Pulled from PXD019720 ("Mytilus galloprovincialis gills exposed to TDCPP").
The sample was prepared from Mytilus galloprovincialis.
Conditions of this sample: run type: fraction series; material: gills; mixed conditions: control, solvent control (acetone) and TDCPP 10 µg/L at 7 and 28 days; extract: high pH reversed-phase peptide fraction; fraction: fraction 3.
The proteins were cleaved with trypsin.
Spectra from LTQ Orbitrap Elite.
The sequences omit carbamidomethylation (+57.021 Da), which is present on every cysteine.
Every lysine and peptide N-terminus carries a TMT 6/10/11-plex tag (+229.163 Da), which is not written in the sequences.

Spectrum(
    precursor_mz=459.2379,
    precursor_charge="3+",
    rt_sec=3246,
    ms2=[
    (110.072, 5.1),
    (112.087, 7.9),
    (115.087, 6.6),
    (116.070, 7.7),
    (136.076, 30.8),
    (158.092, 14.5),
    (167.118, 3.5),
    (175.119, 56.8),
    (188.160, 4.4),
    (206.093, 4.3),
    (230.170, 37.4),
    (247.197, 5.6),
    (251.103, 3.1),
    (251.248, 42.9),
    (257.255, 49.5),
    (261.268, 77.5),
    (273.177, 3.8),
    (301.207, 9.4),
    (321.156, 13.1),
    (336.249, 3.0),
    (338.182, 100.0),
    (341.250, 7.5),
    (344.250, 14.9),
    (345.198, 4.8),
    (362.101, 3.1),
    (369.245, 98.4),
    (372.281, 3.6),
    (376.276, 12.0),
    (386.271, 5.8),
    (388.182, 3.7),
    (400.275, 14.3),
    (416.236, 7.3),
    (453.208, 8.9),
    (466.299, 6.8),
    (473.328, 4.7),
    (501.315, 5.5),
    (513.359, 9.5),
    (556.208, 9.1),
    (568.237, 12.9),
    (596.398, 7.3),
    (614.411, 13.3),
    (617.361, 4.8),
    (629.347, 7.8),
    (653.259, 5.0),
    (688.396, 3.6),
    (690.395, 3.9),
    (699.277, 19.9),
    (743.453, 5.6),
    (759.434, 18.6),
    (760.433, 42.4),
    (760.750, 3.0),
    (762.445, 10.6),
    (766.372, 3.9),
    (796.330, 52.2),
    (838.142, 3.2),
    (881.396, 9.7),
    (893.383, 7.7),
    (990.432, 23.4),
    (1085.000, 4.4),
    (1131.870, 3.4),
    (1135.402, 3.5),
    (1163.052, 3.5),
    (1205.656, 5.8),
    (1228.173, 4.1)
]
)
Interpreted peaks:
- y1, 175.119
- y2, 338.182
- y3, 453.208
- y4, 568.237
- y5, 699.277
- y6, 796.330
- y7, 893.383
- y8, 990.432
- b1, 386.271
- y1-17, 158.092
- y2-17, 321.156
- b2-17, 466.299
- int(MDD), 362.101
- int(PPMDD), 556.208
- int(PPPMDD), 653.259
- imm R-17, 112.087
- imm Y, 136.076
- tag ion, 230.170
Candidate: RPPPMDDYR (0.99)
Modified residues: only the fixed ones; Elemental formula: C57[13C]4H95N16[15N]O17S; Mass error: +0.1 ppm; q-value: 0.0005; Organism: Mytilus galloprovincialis; Measured neutral mass: 1374.692 Da; Stretches of unproven order: none